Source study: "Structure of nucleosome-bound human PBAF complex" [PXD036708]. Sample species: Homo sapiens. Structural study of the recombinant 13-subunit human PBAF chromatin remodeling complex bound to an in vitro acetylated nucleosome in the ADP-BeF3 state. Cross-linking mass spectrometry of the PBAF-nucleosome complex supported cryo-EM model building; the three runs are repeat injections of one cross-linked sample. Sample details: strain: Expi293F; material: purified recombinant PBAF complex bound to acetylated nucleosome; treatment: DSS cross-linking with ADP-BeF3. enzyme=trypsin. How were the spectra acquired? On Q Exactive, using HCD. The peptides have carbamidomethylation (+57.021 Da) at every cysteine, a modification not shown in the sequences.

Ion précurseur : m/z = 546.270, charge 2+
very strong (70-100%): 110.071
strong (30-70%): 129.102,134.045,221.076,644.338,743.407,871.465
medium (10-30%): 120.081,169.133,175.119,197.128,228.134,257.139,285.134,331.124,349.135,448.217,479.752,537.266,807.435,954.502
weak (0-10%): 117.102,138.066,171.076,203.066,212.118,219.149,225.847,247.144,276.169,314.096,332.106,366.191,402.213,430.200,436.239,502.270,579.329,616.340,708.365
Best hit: KFGDPVVQSD [near certain]
Modified residues: none
Formula: C48H74N12O17
Theoretical neutral mass: 1090.5295 Da
Matched intensity: 52%
Source protein: Heat shock 70 kDa protein 1A (HSPA1A, P0DMV8)
Location: 77-86
Measured neutral mass: 1090.525 Da
Residues the ladder does not order: K1-F2, G3-D4, P5-V6
Peak assignments:
| m/z | ion |
|---|---|
| 120.081 | immonium F |
| 134.045 | y1 |
| 169.133 | internal-PV-CO |
| 197.128 | internal-PV |
| 203.066 | y2-H2O |
| 221.076 | y2 |
| 228.134 | internal-VQ |
| 276.169 | b2 |
| 331.124 | y3-H2O |
| 332.106 | y3-NH3 |
| 349.135 | y3 |
| 436.239 | b8^2+ |
| 448.217 | b4 |
| 479.752 | b9^2+ |
| 537.266 | parent-H2O^2+ |
| 616.340 | a6 |
| 644.338 | b6 |
| 743.407 | b7 |
| 871.465 | b8 |